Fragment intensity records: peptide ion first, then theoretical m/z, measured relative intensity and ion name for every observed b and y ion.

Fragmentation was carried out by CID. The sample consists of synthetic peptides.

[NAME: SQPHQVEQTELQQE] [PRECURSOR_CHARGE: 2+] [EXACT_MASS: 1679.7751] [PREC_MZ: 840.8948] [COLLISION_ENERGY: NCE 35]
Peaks
276.119;0.19 "y2" / 313.151;0.01 "b3" / 404.178;0.15 "y3" / 450.210;0.03 "b4" / 517.262;0.19 "y4"
518.246;0.03 "b9^2" / 578.268;0.09 "b5" / 582.768;0.07 "b10^2" / 639.310;0.12 "b11^2" / 646.304;0.11 "y5"
677.337;0.39 "b6" / 684.823;0.01 "y11^2" / 703.339;0.40 "b12^2" / 733.350;0.85 "y12^2" / 747.352;0.24 "y6"
767.368;0.74 "b13^2" / 797.379;0.02 "y13^2" / 806.379;0.37 "b7" / 875.411;0.16 "y7" / 934.438;0.46 "b8"
1004.453;0.22 "y8" / 1035.485;0.34 "b9" / 1103.521;0.05 "y9" / 1164.528;0.75 "b10" / 1231.580;0.04 "y10"
1277.612;1.00 "b11" / 1368.639;0.01 "y11" / 1405.671;0.95 "b12" / 1465.692;0.14 "y12" / 1533.729;0.01 "b13"

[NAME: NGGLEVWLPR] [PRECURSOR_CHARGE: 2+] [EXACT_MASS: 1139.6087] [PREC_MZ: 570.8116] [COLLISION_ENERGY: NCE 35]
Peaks
172.072;0.04 "b2" / 175.119;0.07 "y1" / 229.093;0.31 "b3" / 272.172;0.67 "y2" / 335.705;0.01 "y5^2"
342.177;0.34 "b4" / 385.256;0.58 "y3" / 400.227;0.01 "y6^2" / 456.769;0.08 "y7^2" / 471.220;0.25 "b5"
485.279;0.06 "y8^2" / 513.790;0.09 "y9^2" / 670.404;0.46 "y5" / 756.367;0.31 "b7" / 799.446;1.00 "y6"
869.452;0.38 "b8" / 912.530;0.13 "y7" / 966.504;0.03 "b9" / 969.552;0.05 "y8" / 1026.573;0.01 "y9"

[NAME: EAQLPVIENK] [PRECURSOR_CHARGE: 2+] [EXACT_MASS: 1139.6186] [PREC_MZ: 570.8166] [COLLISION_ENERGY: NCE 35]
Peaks
201.087;0.01 "b2" / 261.156;0.03 "y2" / 329.146;0.07 "b3" / 350.205;0.01 "y6^2" / 390.198;0.09 "y3"
406.747;0.01 "y7^2" / 442.230;0.09 "b4" / 470.777;0.07 "y8^2" / 503.282;0.09 "y4" / 506.295;0.01 "y9^2"
539.282;0.01 "b5" / 602.351;0.02 "y5" / 638.351;0.01 "b6" / 699.404;1.00 "y6" / 751.435;0.03 "b7"
812.488;0.12 "y7" / 880.477;0.01 "b8" / 940.546;0.03 "y8" / 994.520;0.01 "b9" / 1011.583;0.01 "y9"

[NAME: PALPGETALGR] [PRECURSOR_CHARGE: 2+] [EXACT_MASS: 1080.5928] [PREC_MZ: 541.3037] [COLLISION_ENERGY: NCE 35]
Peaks
169.097;0.13 "b2" / 175.119;0.01 "y1" / 232.140;0.01 "y2" / 282.181;0.27 "b3" / 323.680;0.01 "y6^2"
345.224;0.01 "y3" / 352.190;0.01 "y7^2" / 379.234;0.01 "b4" / 400.717;0.06 "y8^2" / 416.262;0.01 "y4"
436.255;0.01 "b5" / 457.259;0.17 "y9^2" / 517.309;0.02 "y5" / 565.298;0.01 "b6" / 646.352;0.01 "y6"
666.346;0.01 "b7" / 703.373;0.03 "y7" / 737.383;0.01 "b8" / 800.426;1.00 "y8" / 850.467;0.01 "b9"
907.488;0.01 "b10" / 913.510;0.09 "y9" / 984.547;0.02 "y10"

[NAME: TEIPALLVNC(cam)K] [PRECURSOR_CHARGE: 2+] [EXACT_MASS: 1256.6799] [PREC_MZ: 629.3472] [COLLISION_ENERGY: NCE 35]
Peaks
231.098;0.25 "b2" / 307.143;0.01 "y2" / 317.173;0.01 "y5^2" / 344.182;0.19 "b3" / 409.234;0.01 "y7^2"
421.186;0.11 "y3" / 441.234;0.03 "b4" / 457.760;0.17 "y8^2" / 512.271;0.07 "b5" / 514.302;0.27 "y9^2"
520.255;0.10 "y4" / 578.823;0.01 "y10^2" / 633.339;0.01 "y5" / 738.440;0.07 "b7" / 746.423;0.05 "y6"
817.460;0.02 "y7" / 837.508;0.08 "b8" / 914.513;1.00 "y8" / 951.551;0.01 "b9" / 1027.597;0.10 "y9"
1111.582;0.01 "b10" / 1156.639;0.01 "y10"

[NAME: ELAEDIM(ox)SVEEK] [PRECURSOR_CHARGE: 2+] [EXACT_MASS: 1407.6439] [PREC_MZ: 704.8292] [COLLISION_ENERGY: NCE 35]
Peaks
243.134;0.06 "b2" / 276.155;0.14 "y2" / 314.171;0.05 "b3" / 405.198;0.54 "y3" / 426.213;0.03 "y7^2"
443.214;0.06 "b4" / 483.726;0.02 "y8^2" / 504.266;0.15 "y4" / 548.247;0.13 "y9^2" / 558.241;0.08 "b5"
583.766;0.48 "y10^2" / 591.298;0.83 "y5" / 640.308;0.06 "y11^2" / 671.325;0.12 "b6" / 738.334;1.00 "y6"
818.360;0.15 "b7" / 851.418;0.38 "y7" / 905.392;0.04 "b8" / 966.445;0.97 "y8" / 1004.461;0.18 "b9"
1095.487;0.40 "y9" / 1133.503;0.10 "b10" / 1166.525;0.45 "y10" / 1262.546;0.06 "b11" / 1279.609;0.01 "y11"

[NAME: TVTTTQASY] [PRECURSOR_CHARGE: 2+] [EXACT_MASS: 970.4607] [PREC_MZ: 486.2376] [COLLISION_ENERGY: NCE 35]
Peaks
182.081;0.50 "y1" / 201.123;0.16 "b2" / 269.113;0.39 "y2" / 302.171;0.03 "b3" / 340.150;0.19 "y3"
403.219;0.24 "b4" / 468.209;1.00 "y4" / 504.266;0.11 "b5" / 569.257;0.12 "y5" / 632.325;0.25 "b6"
670.304;0.06 "y6" / 703.362;0.35 "b7" / 771.352;0.25 "y7" / 790.394;0.65 "b8" / 870.420;0.01 "y8"

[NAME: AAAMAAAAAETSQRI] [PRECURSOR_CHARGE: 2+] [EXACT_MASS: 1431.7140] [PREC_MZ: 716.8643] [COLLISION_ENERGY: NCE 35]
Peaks
214.119;0.01 "b3" / 288.203;0.03 "y2" / 345.159;0.01 "b4" / 416.196;0.07 "b5" / 416.262;0.07 "y3"
438.233;0.01 "y8^2" / 487.233;0.05 "b6" / 503.294;0.12 "y4" / 509.270;0.01 "y10^2" / 544.788;0.01 "y11^2"
558.270;0.06 "b7" / 604.341;0.11 "y5" / 610.309;0.01 "y12^2" / 629.308;0.12 "b8" / 645.827;0.01 "y13^2"
651.317;1.00 "b14^2" / 681.346;0.02 "y14^2" / 700.345;0.11 "b9" / 733.384;0.09 "y6" / 804.421;0.12 "y7"
829.387;0.09 "b10" / 875.458;0.09 "y8" / 930.435;0.12 "b11" / 946.495;0.05 "y9" / 1017.467;0.07 "b12"
1017.532;0.07 "y10" / 1088.569;0.01 "y11" / 1145.526;0.04 "b13" / 1219.610;0.01 "y12" / 1301.627;0.01 "b14"

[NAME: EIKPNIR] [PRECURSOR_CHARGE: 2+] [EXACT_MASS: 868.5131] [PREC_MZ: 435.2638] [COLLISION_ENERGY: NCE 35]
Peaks
175.119;0.06 "y1" / 243.134;0.03 "b2" / 250.153;0.01 "y4^2" / 288.203;0.01 "y2" / 314.200;0.39 "y5^2"
348.208;0.01 "b6^2" / 370.742;0.92 "y6^2" / 371.229;0.92 "b3" / 402.246;0.02 "y3" / 468.282;0.01 "b4"
499.299;1.00 "y4" / 582.325;0.01 "b5" / 627.394;0.16 "y5" / 695.409;0.01 "b6"

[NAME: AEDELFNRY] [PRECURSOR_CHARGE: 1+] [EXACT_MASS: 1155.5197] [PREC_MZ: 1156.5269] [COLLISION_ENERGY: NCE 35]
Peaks
338.182;0.01 "y2" / 445.157;0.01 "b4" / 452.225;0.01 "y3" / 558.241;0.02 "b5" / 599.294;0.01 "y4"
705.309;0.01 "b6" / 712.378;0.29 "y5" / 819.352;0.01 "b7" / 841.420;1.00 "y6" / 956.447;0.32 "y7"
975.453;0.12 "b8" / 1085.490;0.01 "y8"

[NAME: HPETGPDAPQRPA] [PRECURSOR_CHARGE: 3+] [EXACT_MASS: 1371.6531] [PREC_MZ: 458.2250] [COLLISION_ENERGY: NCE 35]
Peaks
172.108;0.01 "y3^2" / 187.108;0.09 "y2" / 233.108;0.01 "b4^2" / 235.119;0.03 "b2" / 236.137;0.01 "y4^2"
261.619;0.01 "b5^2" / 284.664;1.00 "y5^2" / 310.145;0.01 "b6^2" / 320.182;0.08 "y6^2" / 343.209;0.12 "y3"
364.162;0.01 "b3" / 367.659;0.08 "b7^2" / 377.696;0.01 "y7^2" / 403.177;0.67 "b8^2" / 426.222;0.08 "y8^2"
451.704;0.25 "b9^2" / 454.733;0.01 "y9^2" / 465.209;0.01 "b4" / 471.267;0.15 "y4" / 505.257;0.01 "y10^2"
515.733;0.04 "b10^2" / 522.231;0.05 "b5" / 568.320;0.47 "y5" / 593.784;0.17 "b11^2" / 618.304;0.01 "y12^2"
619.283;0.01 "b6" / 639.357;0.03 "y6" / 734.310;0.14 "b7" / 754.384;0.01 "y7" / 805.348;0.31 "b8"
851.437;0.01 "y8" / 902.400;0.01 "b9"